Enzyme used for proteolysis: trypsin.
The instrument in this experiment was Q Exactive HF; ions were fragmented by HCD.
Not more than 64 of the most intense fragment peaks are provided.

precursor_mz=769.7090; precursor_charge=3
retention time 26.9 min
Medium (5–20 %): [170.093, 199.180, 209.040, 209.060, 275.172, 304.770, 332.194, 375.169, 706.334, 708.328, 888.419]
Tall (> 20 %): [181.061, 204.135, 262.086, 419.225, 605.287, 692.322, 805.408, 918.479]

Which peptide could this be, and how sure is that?
- NM(ox)IIDRENQC(cam)VIISGESGAGK, probability 0.99

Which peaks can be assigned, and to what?
m/z 204.135: y2+
m/z 275.172: y3+
m/z 332.194: y4+
m/z 419.225: y5+
m/z 605.287: y7+
m/z 692.322: y8+
m/z 805.408: y9+
m/z 918.479: y10+
m/z 262.086: b2+
m/z 375.169: b3+
m/z 888.419: b7+

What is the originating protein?
Unconventional myosin-Ie (MYO1E, Q12965), residues 98 to 118.